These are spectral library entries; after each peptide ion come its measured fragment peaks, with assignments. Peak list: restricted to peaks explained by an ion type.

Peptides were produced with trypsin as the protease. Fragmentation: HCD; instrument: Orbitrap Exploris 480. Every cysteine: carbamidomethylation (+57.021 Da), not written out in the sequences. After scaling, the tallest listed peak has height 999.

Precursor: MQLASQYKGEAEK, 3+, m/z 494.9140
129.102 : 999 [y1-H2O]
102.055 : 992 [Imm-E]
104.053 : 921 [Imm-M]
136.076 : 770 [Imm-Y]
612.317 : 687 [y11++]
667.838 : 454 [y12-NH3++]
555.776 : 345 [y10++]
260.107 : 329 [b2]
147.113 : 285 [y1]
520.256 : 266 [y9++]
101.071 : 218 [Imm-Q]
667.342 : 217 [y12-H2O++]
676.346 : 152 [y12++]
533.257 : 151 [y5]
824.417 : 143 [y7]
130.086 : 132 [y1-NH3]
1039.504 : 131 [y9]
661.356 : 120 [y6]
243.080 : 103 [b2-NH3]
603.308 : 83 [y11-H2O++]
ID confidence: secure